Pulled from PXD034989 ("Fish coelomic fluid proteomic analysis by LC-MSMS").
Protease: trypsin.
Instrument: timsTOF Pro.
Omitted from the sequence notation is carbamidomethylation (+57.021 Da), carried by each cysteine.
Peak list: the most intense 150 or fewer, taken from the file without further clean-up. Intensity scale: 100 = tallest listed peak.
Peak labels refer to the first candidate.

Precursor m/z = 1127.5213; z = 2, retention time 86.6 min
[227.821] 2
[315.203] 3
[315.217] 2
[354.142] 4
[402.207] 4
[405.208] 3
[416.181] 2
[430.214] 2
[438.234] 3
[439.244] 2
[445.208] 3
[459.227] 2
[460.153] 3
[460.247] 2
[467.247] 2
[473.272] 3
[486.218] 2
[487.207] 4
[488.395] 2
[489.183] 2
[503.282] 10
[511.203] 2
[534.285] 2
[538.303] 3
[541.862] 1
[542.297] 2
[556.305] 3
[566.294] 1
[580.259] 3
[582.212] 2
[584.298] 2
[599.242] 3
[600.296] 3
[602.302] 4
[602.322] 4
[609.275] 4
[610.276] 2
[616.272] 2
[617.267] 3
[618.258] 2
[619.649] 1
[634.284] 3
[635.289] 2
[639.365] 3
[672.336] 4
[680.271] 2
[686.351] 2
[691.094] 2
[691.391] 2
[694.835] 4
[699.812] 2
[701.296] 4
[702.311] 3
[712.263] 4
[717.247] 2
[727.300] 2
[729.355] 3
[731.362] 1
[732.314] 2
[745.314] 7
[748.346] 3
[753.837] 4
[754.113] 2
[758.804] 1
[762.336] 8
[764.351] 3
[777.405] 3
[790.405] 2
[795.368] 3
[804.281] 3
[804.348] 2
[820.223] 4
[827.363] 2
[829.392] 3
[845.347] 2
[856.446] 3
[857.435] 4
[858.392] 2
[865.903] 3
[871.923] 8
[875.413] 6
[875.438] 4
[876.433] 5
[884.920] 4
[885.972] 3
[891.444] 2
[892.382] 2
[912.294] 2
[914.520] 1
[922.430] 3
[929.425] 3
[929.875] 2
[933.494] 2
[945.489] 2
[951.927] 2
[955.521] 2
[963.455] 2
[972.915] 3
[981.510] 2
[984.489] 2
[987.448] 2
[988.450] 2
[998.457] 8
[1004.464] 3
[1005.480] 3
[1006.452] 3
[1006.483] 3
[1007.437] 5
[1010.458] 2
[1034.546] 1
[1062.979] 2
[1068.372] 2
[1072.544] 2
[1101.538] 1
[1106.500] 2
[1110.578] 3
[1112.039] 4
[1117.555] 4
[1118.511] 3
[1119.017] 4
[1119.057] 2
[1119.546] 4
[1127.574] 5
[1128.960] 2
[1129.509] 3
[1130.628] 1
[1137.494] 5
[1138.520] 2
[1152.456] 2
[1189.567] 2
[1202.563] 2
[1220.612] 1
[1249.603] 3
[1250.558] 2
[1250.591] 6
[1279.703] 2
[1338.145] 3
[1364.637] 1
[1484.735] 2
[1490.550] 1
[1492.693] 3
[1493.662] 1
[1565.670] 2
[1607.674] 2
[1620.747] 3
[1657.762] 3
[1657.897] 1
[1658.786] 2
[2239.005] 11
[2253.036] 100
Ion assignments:
| m/z | ion |
|---|---|
| 315.203 | y3 +PAK |
| 503.282 | y5 +ST |
| 1006.452 | y9 |
| 1137.494 | y10 +M |
| 1250.591 | y11 +L |
| 1492.693 | y13 +IE |
| 1620.747 | y14 +Q |
| 487.207 | b5 |
| 634.284 | b6 +F |
| 762.336 | b7 +Q |
| 875.438 | b8 +I |
| 1004.464 | b9 +E |
| 1117.555 | b10 +L |
| 1565.670 | b14 |
| 672.336 | y6-NH3 |
| 875.413 | y15-H2O(2+) |
| 616.272 | b6-H2O |
| 617.267 | b6-NH3 |
| 745.314 | b7-NH3 |
| 858.392 | b8-NH3 |
| 987.448 | b9-NH3 |
| 1118.511 | parent-H2O(2+) |
| 988.450 | b9-NH3+i |
| 1119.017 | parent-H2O(2+)+i |
Leading candidate: GSLNDFQIELMDDSWSTPAK (90%)
Mods: none
Formula: C98H148N24O35S
Theoretical neutral mass: 2253.0260 Da
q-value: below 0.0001
Source protein: Zona pellucida sperm-binding protein 3 (si:ch211-67f13.7, A0A8C9X1A7)
Residues: 221-240